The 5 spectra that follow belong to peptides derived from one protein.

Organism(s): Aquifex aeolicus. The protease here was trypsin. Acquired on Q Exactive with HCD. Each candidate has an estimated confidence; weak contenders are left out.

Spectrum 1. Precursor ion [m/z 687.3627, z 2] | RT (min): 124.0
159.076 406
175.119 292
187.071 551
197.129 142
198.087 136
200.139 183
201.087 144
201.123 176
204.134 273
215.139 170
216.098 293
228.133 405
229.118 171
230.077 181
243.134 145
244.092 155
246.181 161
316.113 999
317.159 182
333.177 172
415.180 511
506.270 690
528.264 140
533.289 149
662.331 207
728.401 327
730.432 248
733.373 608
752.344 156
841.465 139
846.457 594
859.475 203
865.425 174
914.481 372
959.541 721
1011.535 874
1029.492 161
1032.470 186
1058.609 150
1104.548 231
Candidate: DAEVLLAETVEGK 0.99
Labelled peaks:
316.113 → b3
959.541 → y9
733.373 → y7
846.457 → y8
187.071 → b2
415.180 → b4
159.076 → a2
204.134 → y2
662.331 → y6
201.123 → internal-TV
333.177 → y3
229.118 → internal-EV
1058.609 → y10
533.289 → y5
201.087 → internal-AE
528.264 → b5

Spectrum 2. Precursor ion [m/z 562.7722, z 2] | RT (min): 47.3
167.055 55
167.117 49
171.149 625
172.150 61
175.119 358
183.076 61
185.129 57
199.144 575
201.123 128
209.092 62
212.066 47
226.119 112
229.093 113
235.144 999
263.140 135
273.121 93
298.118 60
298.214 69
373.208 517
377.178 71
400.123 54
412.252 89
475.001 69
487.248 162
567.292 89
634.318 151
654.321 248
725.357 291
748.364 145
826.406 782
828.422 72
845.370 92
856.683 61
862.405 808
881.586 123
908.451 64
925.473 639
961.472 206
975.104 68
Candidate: YVNNFNPEK 0.99
Labelled peaks:
235.144 → a2
862.405 → y7
373.208 → y3
961.472 → y8
487.248 → y4
634.318 → y5
748.364 → y6
263.140 → b2
845.370 → y7-NH3
377.178 → b3
Probably mixed in: VVVTASYTQR, charge 2, m/z 562.31; its peaks: y1 175.119, b2 199.144, b3 298.214, y4 567.292, y5 654.321, y6 725.357, y7 826.406, y8 925.473

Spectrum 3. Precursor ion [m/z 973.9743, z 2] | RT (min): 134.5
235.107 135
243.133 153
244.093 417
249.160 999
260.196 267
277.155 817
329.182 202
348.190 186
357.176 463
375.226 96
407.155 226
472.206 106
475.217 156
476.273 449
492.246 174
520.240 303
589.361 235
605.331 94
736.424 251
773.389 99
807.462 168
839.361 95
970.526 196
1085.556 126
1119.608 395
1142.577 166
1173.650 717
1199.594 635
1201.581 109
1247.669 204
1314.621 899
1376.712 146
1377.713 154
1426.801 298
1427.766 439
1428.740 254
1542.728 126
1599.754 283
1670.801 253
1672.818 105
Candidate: LYAGDIDGGDYAFITDIK 0.99
Labelled peaks:
249.160 → a2
1314.621 → y12
277.155 → b2
1199.594 → y11
357.176 → internal-AGDI
476.273 → y4
244.093 → internal-AGD
520.240 → b5
1599.754 → y15
260.196 → y2
1670.801 → y16
736.424 → y6
589.361 → y5
407.155 → internal-YAGD
970.526 → y8
348.190 → b3
492.246 → a5
807.462 → y7
1142.577 → y10
235.107 → internal-YA
1085.556 → y9
1542.728 → y14
375.226 → y3

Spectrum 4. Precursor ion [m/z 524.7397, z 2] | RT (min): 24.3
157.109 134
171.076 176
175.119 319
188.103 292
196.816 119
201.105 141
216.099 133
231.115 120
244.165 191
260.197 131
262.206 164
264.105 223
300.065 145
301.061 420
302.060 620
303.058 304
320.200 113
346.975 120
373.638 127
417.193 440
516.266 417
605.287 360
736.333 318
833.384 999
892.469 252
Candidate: NTPMEEATR 0.99
Labelled peaks:
833.384 → y7
417.193 → y7^2
605.287 → y5
175.119 → y1
736.333 → y6
188.103 → a2
157.109 → y1-H2O
216.099 → b2

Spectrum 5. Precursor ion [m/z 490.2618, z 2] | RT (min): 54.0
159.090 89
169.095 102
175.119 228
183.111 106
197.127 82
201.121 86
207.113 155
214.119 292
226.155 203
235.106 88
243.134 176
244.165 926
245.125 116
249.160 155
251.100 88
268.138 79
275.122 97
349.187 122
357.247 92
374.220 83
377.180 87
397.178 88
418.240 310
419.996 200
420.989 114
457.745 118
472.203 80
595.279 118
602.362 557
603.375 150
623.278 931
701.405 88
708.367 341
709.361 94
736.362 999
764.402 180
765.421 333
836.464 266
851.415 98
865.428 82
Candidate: [Gln->pyro-Glu]-QREPELPK 0.85
Labelled peaks:
736.362 → b6
623.278 → b5
244.165 → y2
708.367 → a6
226.155 → y2-H2O
595.279 → a5
357.247 → y3
397.178 → b3
268.138 → b2

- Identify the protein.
  Curli production assembly/transport component CsgG (aq_1148, O67219).

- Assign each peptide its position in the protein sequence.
  QREPELPK (38-45), DAEVLLAETVEGK (187-199), NTPMEEATR (227-235), YVNNFNPEK (334-342), LYAGDIDGGDYAFITDIK (441-458).

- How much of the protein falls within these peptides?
  57 of 462 residues covered (12%).